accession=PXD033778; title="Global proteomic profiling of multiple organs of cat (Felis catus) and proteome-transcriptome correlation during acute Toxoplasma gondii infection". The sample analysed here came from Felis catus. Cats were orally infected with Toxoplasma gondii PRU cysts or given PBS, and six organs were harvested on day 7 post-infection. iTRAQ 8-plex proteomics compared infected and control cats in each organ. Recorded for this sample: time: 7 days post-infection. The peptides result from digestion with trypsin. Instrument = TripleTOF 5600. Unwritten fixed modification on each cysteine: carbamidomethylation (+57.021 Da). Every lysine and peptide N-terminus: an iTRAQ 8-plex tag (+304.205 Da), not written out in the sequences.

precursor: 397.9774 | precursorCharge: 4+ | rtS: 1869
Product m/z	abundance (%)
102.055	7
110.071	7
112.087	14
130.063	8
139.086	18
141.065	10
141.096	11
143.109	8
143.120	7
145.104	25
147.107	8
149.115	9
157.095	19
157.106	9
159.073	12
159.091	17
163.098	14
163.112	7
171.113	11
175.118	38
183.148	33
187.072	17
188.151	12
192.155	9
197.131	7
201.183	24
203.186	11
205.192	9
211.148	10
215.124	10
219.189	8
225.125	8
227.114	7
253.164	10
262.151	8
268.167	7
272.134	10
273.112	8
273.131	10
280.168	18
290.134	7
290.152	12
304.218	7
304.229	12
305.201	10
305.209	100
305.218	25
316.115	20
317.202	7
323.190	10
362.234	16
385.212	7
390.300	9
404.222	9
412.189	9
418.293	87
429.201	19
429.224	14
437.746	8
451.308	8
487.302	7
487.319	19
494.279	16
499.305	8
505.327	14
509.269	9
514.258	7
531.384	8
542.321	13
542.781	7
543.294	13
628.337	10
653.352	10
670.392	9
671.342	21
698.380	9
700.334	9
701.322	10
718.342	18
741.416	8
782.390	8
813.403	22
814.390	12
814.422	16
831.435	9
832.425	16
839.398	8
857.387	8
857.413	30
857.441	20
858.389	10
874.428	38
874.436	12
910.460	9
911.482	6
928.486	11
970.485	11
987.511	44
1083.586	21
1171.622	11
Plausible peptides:
* LSPLGEELRDR - very high, 99%
Mods: only the fixed ones; Calculated mass: 1587.8887 Da; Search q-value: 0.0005; From protein: Apolipoprotein A-I (APOA1, A0ABI7YH13); Protein positions: 214-224; Protein's organism: Felis catus; Precursor neutral mass: 1587.880 Da
Peak annotations: 102.055 (imm. E); 112.087 (imm. R-NH3); 175.118 (y1+); 272.134 (y2-H2O+); 280.168 (y4++); 305.209 (tag ion); 316.115 (int GEE); 390.300 (a1+); 418.293 (b1+); 429.224 (y3-NH3+); 487.319 (b2-H2O+); 505.327 (b2+); 514.258 (int ELRD); 542.781 (y9++); 671.342 (y5-NH3+); 857.413 (y7-NH3+); 874.436 (y7+); 970.485 (y8-NH3+); 987.511 (y8+); 1171.622 (y10+)